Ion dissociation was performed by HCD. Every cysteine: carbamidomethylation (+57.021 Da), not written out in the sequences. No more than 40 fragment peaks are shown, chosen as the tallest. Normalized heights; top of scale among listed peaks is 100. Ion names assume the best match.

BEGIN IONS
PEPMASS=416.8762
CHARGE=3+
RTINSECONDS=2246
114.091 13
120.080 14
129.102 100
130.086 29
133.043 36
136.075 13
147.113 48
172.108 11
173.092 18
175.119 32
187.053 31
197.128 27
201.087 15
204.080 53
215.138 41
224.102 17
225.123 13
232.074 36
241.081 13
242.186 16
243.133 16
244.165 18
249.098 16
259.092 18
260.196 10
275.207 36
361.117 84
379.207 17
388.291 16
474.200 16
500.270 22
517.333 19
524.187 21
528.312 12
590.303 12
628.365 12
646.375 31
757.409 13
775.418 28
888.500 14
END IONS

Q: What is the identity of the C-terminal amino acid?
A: Lysine (K).

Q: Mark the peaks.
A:
- y1 +K, 147.113
- y2 +K, 275.207
- y3 +L, 388.291
- y4 +E, 517.333
- y5 +E, 646.375
- y6 +E, 775.418
- y7 +L, 888.500
- b2 +(carb)-MG, 232.074
- b3 +E, 361.117
- b4 +L, 474.200
- y1-H2O, 129.102
- y1-NH3, 130.086
- y5-H2O, 628.365
- y6-H2O, 757.409
- y6-H2O++, 379.207
- y8-H2O++, 500.270
- a2, 204.080
- internal-EL-CO, 215.138
- internal-EL-H2O, 225.123
- internal-EE-H2O, 241.081
- internal-LK, 242.186
- internal-EL, 243.133
- internal-EE, 259.092

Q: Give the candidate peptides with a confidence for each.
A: (carb)-MGELEEELKK - 99%

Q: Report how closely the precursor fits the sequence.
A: The calculated value is m/z 416.8762, and the resulting error is 0.0 ppm.

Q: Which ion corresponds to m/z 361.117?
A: That's b3 at m/z 361.117, in other words the first 3 residues (MGE), charge 1+.

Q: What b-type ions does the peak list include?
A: b2, b3 and b4.

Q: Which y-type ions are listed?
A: y1, y2, y3, y4, y5, y6 and y7.